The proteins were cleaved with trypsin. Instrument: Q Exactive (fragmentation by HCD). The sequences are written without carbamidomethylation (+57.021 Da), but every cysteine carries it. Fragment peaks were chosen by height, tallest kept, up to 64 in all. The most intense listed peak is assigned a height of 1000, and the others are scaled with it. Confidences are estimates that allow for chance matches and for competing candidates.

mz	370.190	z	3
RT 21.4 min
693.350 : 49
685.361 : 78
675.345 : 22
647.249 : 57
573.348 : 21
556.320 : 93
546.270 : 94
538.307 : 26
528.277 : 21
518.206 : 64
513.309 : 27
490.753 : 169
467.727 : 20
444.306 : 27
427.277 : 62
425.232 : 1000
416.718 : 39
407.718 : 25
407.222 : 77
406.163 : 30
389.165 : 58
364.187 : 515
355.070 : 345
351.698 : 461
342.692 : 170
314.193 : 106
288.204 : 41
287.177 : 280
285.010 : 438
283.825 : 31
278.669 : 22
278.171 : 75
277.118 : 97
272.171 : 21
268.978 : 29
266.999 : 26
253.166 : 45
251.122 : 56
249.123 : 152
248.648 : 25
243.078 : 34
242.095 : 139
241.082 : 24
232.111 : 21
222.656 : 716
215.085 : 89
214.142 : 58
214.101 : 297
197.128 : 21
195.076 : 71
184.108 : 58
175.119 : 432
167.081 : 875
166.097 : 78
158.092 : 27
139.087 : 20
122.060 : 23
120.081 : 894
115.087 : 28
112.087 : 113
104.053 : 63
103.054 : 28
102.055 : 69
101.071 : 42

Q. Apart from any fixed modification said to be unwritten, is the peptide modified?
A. Modifications to report: none.

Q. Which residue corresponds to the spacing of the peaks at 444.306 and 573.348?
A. The interval measures 129.042 and matches glutamate (E), residue mass 129.043.

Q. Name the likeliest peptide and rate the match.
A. QMFEEIRR
How sure: 0.99
Could also be: none close

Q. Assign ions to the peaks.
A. y6(2+) at 425.232 | immonium F at 120.081 | y3(2+) at 222.656 | prec-H2O(3+) at 364.187 | y5(2+) at 351.698 | y1 at 175.119 | y4(2+) at 287.177 | y5-H2O(2+) at 342.692 | y7(2+) at 490.753 | internal FE-CO at 249.123 | b2-H2O at 242.095 | immonium R-NH3 at 112.087 | y2-NH3 at 314.193 | internal FE at 277.118 | y4-NH3 at 556.320 | y5-NH3 at 685.361 | y4-H2O(2+) at 278.171 | immonium E at 102.055 | b4-H2O at 518.206 | immonium M at 104.053 | y3-NH3 at 427.277 | b3-H2O at 389.165 | y3-NH3(2+) at 214.142 | b5-H2O at 647.249 | a1 at 101.071 | y6-NH3(2+) at 416.718 | b2-NH3 at 243.078 | y6(3+) at 283.825 | internal FEE at 406.163 | y1-NH3 at 158.092 | y3 at 444.306 | a2 at 232.111 | y4 at 573.348 | internal EEIR at 528.277 | b7(2+) at 467.727